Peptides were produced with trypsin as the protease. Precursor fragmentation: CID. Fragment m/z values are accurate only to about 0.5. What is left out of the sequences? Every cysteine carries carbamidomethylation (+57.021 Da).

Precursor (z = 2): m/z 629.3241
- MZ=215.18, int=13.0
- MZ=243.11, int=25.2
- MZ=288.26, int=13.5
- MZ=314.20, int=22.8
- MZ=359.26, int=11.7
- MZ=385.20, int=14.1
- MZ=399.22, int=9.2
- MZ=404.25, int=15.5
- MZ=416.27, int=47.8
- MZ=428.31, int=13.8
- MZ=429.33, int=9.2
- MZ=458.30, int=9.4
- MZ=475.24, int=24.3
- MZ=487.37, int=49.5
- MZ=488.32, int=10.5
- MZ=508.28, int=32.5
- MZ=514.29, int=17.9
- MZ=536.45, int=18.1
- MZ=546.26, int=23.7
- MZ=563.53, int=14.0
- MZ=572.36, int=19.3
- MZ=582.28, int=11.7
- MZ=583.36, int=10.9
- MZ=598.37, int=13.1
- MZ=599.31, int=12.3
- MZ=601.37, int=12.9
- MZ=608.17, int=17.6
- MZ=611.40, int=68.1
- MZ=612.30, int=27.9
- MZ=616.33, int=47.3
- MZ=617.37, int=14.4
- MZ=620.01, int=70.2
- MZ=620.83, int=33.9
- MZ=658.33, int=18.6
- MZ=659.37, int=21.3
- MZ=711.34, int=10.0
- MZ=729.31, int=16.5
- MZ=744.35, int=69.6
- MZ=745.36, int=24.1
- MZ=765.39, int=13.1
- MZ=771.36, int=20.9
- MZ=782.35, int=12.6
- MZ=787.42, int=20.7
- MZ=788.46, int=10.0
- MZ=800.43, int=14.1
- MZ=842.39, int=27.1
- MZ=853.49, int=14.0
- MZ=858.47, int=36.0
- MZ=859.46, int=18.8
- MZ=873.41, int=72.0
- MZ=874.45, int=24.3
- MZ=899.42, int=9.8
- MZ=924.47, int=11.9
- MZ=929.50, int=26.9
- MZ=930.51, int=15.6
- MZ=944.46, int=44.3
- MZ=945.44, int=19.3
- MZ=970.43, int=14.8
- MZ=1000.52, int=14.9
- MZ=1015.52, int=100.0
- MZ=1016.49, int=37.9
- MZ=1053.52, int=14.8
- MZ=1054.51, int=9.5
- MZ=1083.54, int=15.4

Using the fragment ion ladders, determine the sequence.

The precursor m/z of 629.3241 at charge 2+ translates to a neutral mass of 1256.634 Da.

The y series goes from the C-terminus, and its starting value is water plus a proton (19.018):
y2 288.26: +269.24 = a gap consistent with L/I + R
y3 359.26: +71.00 = A
y4 416.27: +57.01 = G
y5 487.37: +71.10 = A
y6 616.33: +128.96 = E
y7 744.35: +128.02 = K/Q
y8 873.41: +129.06 = E
y9 944.46: +71.05 = A
y10 1015.52: +71.06 = A
Difference between MH+ and the last y ion: 242.12 = a gap consistent with E + L/I, or K/Q + N

Take a proton (1.007) as the start and read the b series from the N-terminus:
b2 243.11: +242.10 = a gap consistent with E + L/I, or K/Q + N
b3 314.20: +71.09 = A
b4 385.20: +71.00 = A
b5 514.29: +129.09 = E
b7 771.36: +257.07 = a gap consistent with A + W, or C(+57.02) + P, or E + K/Q, or R + T
b8 842.39: +71.03 = A
b9 899.42: +57.03 = G
b10 970.43: +71.01 = A
b11 1083.54: +113.11 = L/I
Going from the last b ion to the whole peptide (MH+ minus water): 156.09 = R

That gives [242.10]AAE(K/Q)EAGALR; these steps do not settle the rest. Any L could be I.

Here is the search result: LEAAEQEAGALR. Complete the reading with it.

LE weighs 242.127, for the gap of 242.10.
The whole peptide comes to 1256.636 Da, against 1256.634 measured.

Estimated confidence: near certain
Peak identities:
  215.18 a2
  243.11 b2
  288.26 y2
  314.20 b3
  359.26 y3
  385.20 b4
  399.22 y4-17
  416.27 y4
  487.37 y5
  488.32 y5 13C
  508.28 y10^2
  514.29 b5
  598.37 y6-18
  616.33 y6
  617.37 y6 13C
  620.01 p-18^2
  744.35 y7
  745.36 y7 13C
  771.36 b7
  842.39 b8
  873.41 y8
  874.45 y8 13C
  899.42 b9
  944.46 y9
  945.44 y9 13C
  970.43 b10
  1015.52 y10
  1016.49 y10 13C
  1083.54 b11